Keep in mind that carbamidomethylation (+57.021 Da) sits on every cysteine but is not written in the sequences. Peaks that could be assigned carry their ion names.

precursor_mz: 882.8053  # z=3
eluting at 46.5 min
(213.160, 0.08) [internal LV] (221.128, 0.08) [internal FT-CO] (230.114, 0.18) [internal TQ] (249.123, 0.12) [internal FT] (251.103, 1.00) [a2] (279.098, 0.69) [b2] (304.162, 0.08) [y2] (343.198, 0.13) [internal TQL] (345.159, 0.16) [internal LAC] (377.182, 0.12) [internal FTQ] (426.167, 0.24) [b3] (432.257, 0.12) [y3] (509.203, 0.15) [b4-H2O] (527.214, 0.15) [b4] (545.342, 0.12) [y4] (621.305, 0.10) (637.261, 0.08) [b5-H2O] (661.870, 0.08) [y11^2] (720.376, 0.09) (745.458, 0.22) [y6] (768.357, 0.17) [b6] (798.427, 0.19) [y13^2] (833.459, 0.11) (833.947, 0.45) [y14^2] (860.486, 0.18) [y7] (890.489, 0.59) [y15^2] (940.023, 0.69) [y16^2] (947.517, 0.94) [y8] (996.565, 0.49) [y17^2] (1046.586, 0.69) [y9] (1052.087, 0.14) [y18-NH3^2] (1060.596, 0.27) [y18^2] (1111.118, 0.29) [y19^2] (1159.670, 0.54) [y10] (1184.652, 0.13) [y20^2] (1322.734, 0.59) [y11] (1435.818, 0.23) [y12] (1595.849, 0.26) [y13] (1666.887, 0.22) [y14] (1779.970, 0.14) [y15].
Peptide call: DYFTQLVLACLYLVSDTVLKER
Reliability: firm, 99%
Lower-ranked matches: none found
Modified residues: only the fixed ones | Precursor error: +6.3 ppm | Protein: THO complex subunit 2 (THOC2, Q8NI27) | Protein's organism: Homo sapiens

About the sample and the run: The material is from Homo sapiens. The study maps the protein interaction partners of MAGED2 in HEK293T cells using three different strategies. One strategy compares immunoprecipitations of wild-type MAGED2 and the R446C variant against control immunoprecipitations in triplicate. Sample conditions: strain: HEK293T; material: cells; treatment: MAGED2 R446C bait; genotype: MAGED2 R446C. Peptides were generated by digestion with trypsin. Fragmentation was carried out by HCD.